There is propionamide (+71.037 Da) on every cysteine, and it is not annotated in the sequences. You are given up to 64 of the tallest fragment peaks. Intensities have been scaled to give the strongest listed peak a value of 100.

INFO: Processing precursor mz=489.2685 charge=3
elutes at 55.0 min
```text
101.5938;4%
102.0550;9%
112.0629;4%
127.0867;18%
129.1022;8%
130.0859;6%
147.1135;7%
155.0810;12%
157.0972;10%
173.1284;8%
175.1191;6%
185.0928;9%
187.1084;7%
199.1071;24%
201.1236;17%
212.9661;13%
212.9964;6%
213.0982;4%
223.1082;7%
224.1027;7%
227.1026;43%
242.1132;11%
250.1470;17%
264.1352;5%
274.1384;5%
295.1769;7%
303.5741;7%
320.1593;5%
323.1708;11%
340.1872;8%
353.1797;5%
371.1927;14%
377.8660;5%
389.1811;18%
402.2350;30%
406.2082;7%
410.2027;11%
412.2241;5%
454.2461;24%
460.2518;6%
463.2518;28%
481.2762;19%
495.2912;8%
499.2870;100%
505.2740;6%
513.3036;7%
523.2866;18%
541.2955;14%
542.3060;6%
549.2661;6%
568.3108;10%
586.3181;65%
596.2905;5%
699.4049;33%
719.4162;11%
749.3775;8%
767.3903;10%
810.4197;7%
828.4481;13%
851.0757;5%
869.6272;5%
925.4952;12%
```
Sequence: GPSVSIPELSPPGTK (almost certain)
Mods: none
Molecular formula: C65H108N16O22
Monoisotopic mass: 1464.7824 Da
Precursor error: +0.9 ppm
Bond coverage: 9 of 14
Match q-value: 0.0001
From protein: Cadherin-16 (CDH16, Q5E9G7)
Position in protein: 340-354
Protein's organism: Bos taurus
Precursor neutral mass: 1464.784 Da
Order not shown by the fragments: G1-P2, V4-I6, P12-T14
Peak annotations: 102.0550 immonium E, 127.0867 a2, 129.1022 y1-H2O, 130.0859 y1-NH3, 147.1135 y1, 155.0810 b2, 157.0972 internal PS-CO, 173.1284 internal SI-CO, 185.0928 internal PS, 187.1084 internal SV, 199.1071 internal PE-CO, 201.1236 internal SI, 224.1027 b3-H2O, 227.1026 internal PE, 242.1132 b3, 250.1470 y5++, 274.1384 internal SVS, 323.1708 b4-H2O, 340.1872 internal IPE, 353.1797 internal PPGT, 371.1927 internal PSVS, 402.2350 y4, 406.2082 y8-NH3++, 410.2027 b5-H2O, 454.2461 y9-H2O++, 463.2518 y9++, 481.2762 y5-H2O, 499.2870 y5, 513.3036 a6, 523.2866 b6-H2O, 541.2955 b6, 568.3108 y6-H2O, 586.3181 y6, 699.4049 y7, 749.3775 b8-H2O, 767.3903 b8, 828.4481 y8, 925.4952 y9

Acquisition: The analysed material came from Bos taurus. Sample conditions: strain: German Holstein; material: kidney cortex and medulla; medium: total mixed ration, 15% crude protein. Digested with trypsin. Instrument: Q Exactive HF.